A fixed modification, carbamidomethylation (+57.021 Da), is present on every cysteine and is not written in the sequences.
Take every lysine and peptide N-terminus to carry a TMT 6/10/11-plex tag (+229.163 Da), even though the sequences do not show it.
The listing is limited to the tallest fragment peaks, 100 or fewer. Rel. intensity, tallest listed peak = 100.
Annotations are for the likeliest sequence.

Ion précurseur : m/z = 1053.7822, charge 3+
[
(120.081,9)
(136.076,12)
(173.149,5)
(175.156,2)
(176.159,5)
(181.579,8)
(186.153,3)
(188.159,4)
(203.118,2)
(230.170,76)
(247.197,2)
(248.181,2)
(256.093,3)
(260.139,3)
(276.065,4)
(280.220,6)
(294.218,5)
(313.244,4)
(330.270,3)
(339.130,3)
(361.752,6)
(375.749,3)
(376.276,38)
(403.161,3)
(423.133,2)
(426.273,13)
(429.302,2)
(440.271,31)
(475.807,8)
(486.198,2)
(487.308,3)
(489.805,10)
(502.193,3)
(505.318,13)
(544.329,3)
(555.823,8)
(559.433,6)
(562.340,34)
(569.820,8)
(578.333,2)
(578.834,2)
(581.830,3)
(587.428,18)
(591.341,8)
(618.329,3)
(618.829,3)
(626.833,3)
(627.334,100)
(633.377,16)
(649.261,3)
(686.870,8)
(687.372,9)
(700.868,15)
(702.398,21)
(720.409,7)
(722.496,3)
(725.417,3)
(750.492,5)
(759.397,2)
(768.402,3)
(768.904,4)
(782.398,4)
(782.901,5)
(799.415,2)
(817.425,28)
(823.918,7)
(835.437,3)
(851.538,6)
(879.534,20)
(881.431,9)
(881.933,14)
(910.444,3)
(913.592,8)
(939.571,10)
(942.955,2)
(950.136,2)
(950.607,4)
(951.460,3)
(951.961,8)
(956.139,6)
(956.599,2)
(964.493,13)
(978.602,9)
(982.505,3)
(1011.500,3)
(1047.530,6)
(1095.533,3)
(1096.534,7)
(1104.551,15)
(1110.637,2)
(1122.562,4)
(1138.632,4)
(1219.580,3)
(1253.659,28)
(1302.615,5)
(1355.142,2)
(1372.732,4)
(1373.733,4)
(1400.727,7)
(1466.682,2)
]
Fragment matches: no assignments
Suggested sequence: unassigned

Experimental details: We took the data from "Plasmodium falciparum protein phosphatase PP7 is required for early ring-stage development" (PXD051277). The sample was prepared from Plasmodium falciparum 3D7. Conditions of this sample: strain: 3D7 DiCre PP7-HA:loxP; material: schizonts (saponin-lysed parasite pellet); medium: RPMI 1640 with Albumax II in human erythrocytes; extract: SMOAC phosphopeptide enrichment, basic reversed-phase fractionation; tmt channels: vehicle (DMSO) vs rapamycin-induced PP7 disruption, 5 each; fraction: fraction 4. The protein sample was treated with trypsin for digestion. Mass spectrometer Orbitrap Eclipse, fragmentation HCD.